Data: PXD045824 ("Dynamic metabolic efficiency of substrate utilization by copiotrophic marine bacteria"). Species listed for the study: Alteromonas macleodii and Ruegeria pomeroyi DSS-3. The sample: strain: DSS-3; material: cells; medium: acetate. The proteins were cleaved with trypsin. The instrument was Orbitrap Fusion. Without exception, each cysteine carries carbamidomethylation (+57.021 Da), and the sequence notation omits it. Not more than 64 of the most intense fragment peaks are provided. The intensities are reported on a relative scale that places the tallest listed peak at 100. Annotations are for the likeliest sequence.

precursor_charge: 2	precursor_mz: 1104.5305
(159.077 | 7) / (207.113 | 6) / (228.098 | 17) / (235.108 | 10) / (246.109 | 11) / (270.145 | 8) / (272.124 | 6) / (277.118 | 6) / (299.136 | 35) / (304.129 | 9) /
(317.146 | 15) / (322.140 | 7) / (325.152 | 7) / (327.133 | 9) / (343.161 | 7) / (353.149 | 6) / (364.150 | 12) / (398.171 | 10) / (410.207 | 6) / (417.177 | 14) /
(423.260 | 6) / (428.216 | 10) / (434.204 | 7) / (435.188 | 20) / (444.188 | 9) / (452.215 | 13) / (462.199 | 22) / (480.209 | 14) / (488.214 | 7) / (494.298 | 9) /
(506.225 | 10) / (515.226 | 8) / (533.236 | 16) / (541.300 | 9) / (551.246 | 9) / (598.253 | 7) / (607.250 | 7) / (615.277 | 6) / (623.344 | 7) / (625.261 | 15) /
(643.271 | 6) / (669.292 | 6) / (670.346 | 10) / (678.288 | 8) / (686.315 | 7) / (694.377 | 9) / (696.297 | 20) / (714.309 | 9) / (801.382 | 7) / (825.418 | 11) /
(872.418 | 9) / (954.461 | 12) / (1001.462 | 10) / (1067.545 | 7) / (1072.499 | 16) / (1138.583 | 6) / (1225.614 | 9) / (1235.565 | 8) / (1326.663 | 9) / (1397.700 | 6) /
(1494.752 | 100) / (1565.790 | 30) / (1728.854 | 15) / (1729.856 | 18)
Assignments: 1494.752 is y14, 299.136 is b4-H2O, 1565.790 is y15, 462.199 is b5-H2O, 696.297 is b7-H2O, 435.188 is int AEAY, 1729.856 is y16+i, 228.098 is b3-H2O, 1728.854 is y16, 317.146 is b4, 625.261 is b6-H2O, 480.209 is b5, 452.215 is a5, 954.461 is y8, 364.150 is int EAY, 246.109 is b3, 825.418 is y7, 398.171 is int AYY, 235.108 is int AY, 428.216 is int PATSA, 327.133 is int YY, 694.377 is y6, 304.129 is int SAY-H2O, 1326.663 is y12, 541.300 is int PATSAI, 494.298 is y4, 1225.614 is y11, 714.309 is b7, 270.145 is int PAT, 1067.545 is y9, 159.077 is b2, 322.140 is int SAY, 623.344 is y5, 686.315 is a7, 1138.583 is y10, 615.277 is a6, 423.260 is y3, 272.124 is int AEA, 643.271 is b6, 207.113 is int AY-CO, 1397.700 is y13
Top candidate: TGSAYYAPATSAIEMAEAYLK [0.99]
Modified residues: none | Molecular formula: C99H150N22O33S | Calculated mass: 2207.0456 Da | Error: +0.4 ppm | Cleavages seen: 17 of 20 | Species: Ruegeria pomeroyi | Residues the ladder does not order: T1-G2, Y19-K21